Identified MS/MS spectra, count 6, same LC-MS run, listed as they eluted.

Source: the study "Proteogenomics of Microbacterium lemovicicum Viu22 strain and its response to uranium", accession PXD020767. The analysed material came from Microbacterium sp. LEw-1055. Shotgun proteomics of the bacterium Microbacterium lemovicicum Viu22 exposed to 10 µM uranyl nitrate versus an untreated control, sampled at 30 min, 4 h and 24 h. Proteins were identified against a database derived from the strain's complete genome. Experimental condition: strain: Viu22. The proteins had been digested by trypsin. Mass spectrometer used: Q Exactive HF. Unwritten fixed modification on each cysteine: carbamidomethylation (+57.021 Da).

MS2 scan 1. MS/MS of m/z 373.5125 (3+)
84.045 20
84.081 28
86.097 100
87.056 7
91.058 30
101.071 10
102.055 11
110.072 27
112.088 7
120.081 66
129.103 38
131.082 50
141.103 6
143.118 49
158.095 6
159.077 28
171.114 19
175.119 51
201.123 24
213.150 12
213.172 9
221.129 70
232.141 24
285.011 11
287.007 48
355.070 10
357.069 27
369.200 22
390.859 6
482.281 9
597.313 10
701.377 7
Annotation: 86.097 (L/I immonium), 110.072 (H immonium), 112.088 (R-NH3 immonium), 120.081 (F immonium), 131.082 (internal SA-CO), 158.095 (y1-NH3), 159.077 (internal SA), 175.119 (y1), 221.129 (a2), 232.141 (y2), 369.200 (y3), 482.281 (y4), 597.313 (y5)
Possible identities:
- TFSADDLHGR, very high

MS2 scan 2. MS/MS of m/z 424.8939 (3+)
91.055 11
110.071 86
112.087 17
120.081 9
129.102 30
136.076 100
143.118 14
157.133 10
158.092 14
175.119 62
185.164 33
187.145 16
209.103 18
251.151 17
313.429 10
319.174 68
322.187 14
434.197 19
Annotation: 110.071 (H immonium), 112.087 (R-NH3 immonium), 136.076 (Y immonium), 158.092 (y1-NH3), 175.119 (y1), 209.103 (internal HA), 251.151 (b2), 319.174 (y3), 322.187 (b3), 434.197 (y4)
Possible identities:
- IHAVAYALDGSR, high

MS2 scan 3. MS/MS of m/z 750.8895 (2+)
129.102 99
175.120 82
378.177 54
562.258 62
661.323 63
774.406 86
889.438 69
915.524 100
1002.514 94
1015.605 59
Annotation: 175.120 (y1), 562.258 (y6), 661.323 (y7), 774.406 (y8), 889.438 (y9), 1002.514 (y10)
Possible identities:
- VDANVLDIVGTGGDR, high

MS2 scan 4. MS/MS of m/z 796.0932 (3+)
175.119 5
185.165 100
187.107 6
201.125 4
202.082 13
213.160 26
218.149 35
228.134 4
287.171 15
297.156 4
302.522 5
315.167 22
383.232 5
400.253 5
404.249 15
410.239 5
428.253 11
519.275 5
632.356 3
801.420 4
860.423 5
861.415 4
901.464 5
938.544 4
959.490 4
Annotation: 185.165 (a2), 187.107 (internal VS), 201.125 (y2-NH3), 202.082 (internal SGG), 213.160 (b2), 218.149 (y2), 228.134 (internal GGL), 315.167 (internal SGGL), 404.249 (y4), 519.275 (y5), 632.356 (y6), 901.464 (y9)
Possible identities:
- LVSGGLLLQDADRFPGDIDSVAK, high

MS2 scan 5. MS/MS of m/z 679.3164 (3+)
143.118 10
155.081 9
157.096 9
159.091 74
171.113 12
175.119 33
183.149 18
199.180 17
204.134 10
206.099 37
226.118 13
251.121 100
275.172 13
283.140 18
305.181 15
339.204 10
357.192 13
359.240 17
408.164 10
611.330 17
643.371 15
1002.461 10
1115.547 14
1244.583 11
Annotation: 157.096 (internal GV), 175.119 (y1), 251.121 (a2), 359.240 (y3), 408.164 (b3), 611.330 (y5), 1002.461 (y8), 1115.547 (y9), 1244.583 (y10)
Possible identities:
- MFELDGVELEFDHDALR, high

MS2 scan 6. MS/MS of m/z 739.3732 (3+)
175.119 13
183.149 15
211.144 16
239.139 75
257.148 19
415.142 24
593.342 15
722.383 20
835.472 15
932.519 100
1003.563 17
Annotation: 175.119 (y1), 183.149 (internal PL-CO), 211.144 (internal PL), 239.139 (b2-H2O), 257.148 (b2), 415.142 (internal PDSD), 593.342 (y5), 722.383 (y6), 835.472 (y7), 932.519 (y8), 1003.563 (y9)
Possible identities:
- [Acetyl]-TLIDSNPDSDLAPLEFAVTR, high